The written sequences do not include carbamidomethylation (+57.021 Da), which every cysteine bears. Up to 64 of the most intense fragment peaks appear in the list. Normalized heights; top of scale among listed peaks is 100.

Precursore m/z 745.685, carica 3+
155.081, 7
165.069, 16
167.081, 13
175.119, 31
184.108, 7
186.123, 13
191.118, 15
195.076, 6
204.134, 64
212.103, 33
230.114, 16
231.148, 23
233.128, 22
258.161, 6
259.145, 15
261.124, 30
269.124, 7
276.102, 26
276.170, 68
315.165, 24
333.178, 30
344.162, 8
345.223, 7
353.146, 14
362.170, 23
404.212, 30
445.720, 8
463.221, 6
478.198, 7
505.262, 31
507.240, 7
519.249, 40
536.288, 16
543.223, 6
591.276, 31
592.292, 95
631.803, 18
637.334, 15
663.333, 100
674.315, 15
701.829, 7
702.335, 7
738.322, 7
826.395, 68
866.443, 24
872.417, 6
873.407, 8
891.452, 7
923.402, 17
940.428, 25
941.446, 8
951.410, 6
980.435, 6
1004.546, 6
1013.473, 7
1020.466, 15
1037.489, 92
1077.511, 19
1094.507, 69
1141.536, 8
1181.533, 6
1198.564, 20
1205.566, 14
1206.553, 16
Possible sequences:
  KFPYTTQM[Oxidation]QGPNYASTAEGK	very strong, 99%
Modifications: oxidation on M8; Elemental formula: C98H147N25O33S; Monoisotopic mass: 2234.0314 Da; Share of listed intensity explained: 81%; Observed mass: 2234.033 Da; Peptide ends: one end was not made by the enzyme
Fragment matches: internal GP 155.08, internal PN-CO 184.11, y2-H2O 186.12, y2 204.13, internal PN 212.10, internal TQ 230.11, internal PY-CO 233.13, b2-H2O 258.16, b2-NH3 259.15, internal PY 261.12, internal GPN 269.12, internal QM[Oxidation] 276.10, b2 276.17, y3-H2O 315.17, y3 333.18, internal PYT-H2O 344.16, a3 345.22, internal PYT 362.17, y4 404.21, internal PYTT 463.22, internal TTQM[Oxidation] 478.20, y5 505.26, b8^2 507.24, y10^2 519.25, b4 536.29, b10-NH3^2 591.28, y6 592.29, b5 637.33, y7 663.33, y8 826.40, b7 866.44, y9-NH3 923.40, y9 940.43, y18^2 980.44, b8 1013.47, y10-NH3 1020.47, y10 1037.49, y11 1094.51, b9 1141.54, b10-NH3 1181.53, b10 1198.56

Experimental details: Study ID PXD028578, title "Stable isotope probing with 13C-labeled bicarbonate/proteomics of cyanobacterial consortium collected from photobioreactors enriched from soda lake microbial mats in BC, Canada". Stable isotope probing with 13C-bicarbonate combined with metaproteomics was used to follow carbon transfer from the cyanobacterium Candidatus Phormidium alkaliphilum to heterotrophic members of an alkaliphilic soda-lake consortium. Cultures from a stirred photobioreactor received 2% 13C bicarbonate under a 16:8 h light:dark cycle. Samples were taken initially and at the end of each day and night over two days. Cell pellets lysed in SDT buffer with bead beating and heating; FASP tryptic digestion; nanoLC on 50 cm PepMap C18 column, 260 min gradient, Q Exactive Plus Orbitrap; 13C/12C of peptides by Calis-p. Recorded for this sample: organism: cyanobacterial consortium (Candidatus Phormidium alkaliphilum with heterotrophic bacteria); material: cell pellet; treatment: 13C-bicarbonate (2% 13C); setting: stirred photobioreactor, 16:8 h light:dark. Digested with trypsin. Fragmented using HCD.